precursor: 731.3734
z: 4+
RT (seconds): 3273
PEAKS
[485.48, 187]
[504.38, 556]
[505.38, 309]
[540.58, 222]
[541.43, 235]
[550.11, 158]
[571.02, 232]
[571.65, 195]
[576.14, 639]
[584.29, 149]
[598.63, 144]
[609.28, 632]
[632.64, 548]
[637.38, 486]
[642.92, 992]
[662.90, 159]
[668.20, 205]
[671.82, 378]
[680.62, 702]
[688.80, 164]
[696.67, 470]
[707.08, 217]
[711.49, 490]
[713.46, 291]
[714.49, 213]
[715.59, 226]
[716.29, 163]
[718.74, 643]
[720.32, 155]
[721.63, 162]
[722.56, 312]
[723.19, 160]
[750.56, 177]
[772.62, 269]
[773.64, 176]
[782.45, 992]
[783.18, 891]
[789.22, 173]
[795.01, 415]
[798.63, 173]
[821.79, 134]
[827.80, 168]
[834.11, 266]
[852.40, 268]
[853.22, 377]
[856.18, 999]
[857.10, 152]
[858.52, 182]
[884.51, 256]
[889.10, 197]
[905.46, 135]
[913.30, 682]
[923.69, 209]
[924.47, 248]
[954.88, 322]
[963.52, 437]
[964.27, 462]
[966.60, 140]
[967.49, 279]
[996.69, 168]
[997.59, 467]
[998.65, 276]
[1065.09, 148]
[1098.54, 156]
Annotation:
856.18  y18^2
642.92  y20^3
782.45  y17^2
680.62  y21^3 or b12^2
913.30  y19^2
609.28  y19^3
696.67  y15^2
997.59  b9
963.52  y20^2
795.01  b15^2 or y24^3
998.65  b9 M+1
772.62  y8
884.51  b8
541.43  b5
668.20  y14^2
1098.54  b10
966.60  y10
Likeliest peptide: KELGLNNDITNM[Oxidation]N[Deamidated]GGAIALGHPLAASGTR
Match probability: 60%

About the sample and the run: Derived from Magallana gigas. Enzyme: trypsin. Ions fragmented via CID. Low-resolution MS/MS; allow 0.5 m/z on fragment masses.